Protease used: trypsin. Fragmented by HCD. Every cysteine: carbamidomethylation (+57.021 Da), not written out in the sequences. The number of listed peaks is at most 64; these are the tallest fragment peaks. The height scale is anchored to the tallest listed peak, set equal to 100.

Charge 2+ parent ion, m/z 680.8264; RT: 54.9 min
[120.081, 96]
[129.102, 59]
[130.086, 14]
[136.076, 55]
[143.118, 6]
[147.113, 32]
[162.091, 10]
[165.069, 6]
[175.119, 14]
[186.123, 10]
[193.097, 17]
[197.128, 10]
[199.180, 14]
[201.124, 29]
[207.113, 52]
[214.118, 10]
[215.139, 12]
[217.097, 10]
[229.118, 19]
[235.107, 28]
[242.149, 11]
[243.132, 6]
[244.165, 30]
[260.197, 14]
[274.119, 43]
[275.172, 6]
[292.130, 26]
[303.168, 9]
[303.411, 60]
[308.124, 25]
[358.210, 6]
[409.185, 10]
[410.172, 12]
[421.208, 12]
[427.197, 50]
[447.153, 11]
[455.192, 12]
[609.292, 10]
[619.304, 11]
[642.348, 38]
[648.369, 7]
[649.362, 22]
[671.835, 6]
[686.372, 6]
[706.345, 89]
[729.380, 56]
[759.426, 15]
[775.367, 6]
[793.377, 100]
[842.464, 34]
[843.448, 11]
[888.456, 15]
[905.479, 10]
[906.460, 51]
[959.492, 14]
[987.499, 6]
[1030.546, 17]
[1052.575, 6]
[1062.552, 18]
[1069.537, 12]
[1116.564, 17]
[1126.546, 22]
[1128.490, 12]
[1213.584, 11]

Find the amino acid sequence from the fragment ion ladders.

The precursor m/z of 680.8264 at charge 2+ translates to a neutral mass of 1359.638 Da.

The y ladder begins at 19.018 (water plus a proton) and is read from the C-terminus:
y1 147.113: +128.095 = K
y2 260.197: +113.084 = L/I
y ion 609.292: +349.095 = residues left unassigned
y ion 706.345: +97.053 = P
y ion 793.377: +87.032 = S
y ion 906.460: +113.083 = L/I
y ion 1126.546: +220.086 = possibly G + Y (order not shown)
y ion 1213.584: +87.038 = S
What is left from the last y ion to MH+: 147.06 = F

Series: b; read from: N-terminus; start: a proton (1.007):
b2 235.107: +234.100 = possibly A + Y, or F + S, or H + P (order not shown)
b3 292.130: +57.023 = G
b4 455.192: +163.062 = Y

From these steps alone: FSGYLSP{349.095}LK. Each L may be isoleucine.

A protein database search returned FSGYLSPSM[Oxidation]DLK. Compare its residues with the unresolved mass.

SM[Oxidation]D weighs 349.094, for the gap of 349.095.
Its calculated mass is 1359.638 Da, and the precursor gives 1359.638.

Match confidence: 0.99
Peaks accounted for: 793.38 = y7+, 120.08 = imm. F, 706.35 = y6+, 129.10 = y1-H2O+, 729.38 = y7-CH4SO+, 136.08 = imm. Y, 207.11 = a2+, 906.46 = y8+, 427.20 = a4+, 274.12 = b3-H2O+, 642.35 = y6-CH4SO+, 842.46 = y8-CH4SO+, 147.11 = y1+, 201.12 = int(LS), 235.11 = b2+, 292.13 = b3+, 308.12 = int(SGY), 1126.55 = y10+, 229.12 = int(DL), 1062.55 = y10-CH4SO+, 888.46 = y8-H2O+, 260.20 = y2+, 130.09 = y1-NH3+, 455.19 = b4+, 421.21 = int(SGYL), 1213.58 = y11+, 447.15 = int(PSM[Oxidation]D), 217.10 = b2-H2O+, 609.29 = y5+, 775.37 = y7-H2O+